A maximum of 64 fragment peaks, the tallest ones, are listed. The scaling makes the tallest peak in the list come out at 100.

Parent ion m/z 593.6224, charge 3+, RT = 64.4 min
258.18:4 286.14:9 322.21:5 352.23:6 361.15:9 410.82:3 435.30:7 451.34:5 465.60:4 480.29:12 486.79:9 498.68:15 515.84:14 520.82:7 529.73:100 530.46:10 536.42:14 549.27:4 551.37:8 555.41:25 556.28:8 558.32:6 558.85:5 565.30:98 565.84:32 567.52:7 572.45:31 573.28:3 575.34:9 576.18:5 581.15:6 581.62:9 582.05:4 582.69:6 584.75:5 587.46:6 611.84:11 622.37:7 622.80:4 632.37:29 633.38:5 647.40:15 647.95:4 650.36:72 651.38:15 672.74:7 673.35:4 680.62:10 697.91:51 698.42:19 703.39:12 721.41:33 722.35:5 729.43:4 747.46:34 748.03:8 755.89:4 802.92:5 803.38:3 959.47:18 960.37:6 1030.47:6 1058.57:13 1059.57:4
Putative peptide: IHWTYEEVAGGTLM(+15.99)R, 99%
PTMs: oxidation on M14 | Molecular formula: C79H119N21O24S | Share of listed intensity explained: 53% | Protein's organism: Streptomyces formicae
Ions assigned:
b(8)++ 529.73
b(9)++ 565.30
y(6) 650.36
y(7) 721.41
y(6)-H2O 632.37
b(7) 959.47
y(6) M+1 651.38
y(4) 536.42
b(8) 1058.57
y(7)-H2O 703.39
b(7)++ 480.29
y(7)++ 361.15
y(5)-H2O 575.34
b(11)++ 622.37
y(3) 435.30
b(8)-H2O++ 520.82
b(7) M+1 960.37
y(7) M+1 722.35
y(2) 322.21
b(14)++ 802.92
b(13)++ 729.43
b(8) M+1 1059.57
y(8)++ 410.82

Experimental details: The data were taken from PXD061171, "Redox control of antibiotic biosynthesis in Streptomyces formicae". Source species: Streptomyces formicae. Recorded for this sample: material: whole-cell biomass; medium: SFM agar; time: 5 days growth. Proteins were proteolysed with trypsin. The mass spectrometer used was Orbitrap Eclipse, with CID as the fragmentation method. Fragment masses are of low resolution, good to about 0.5 m/z.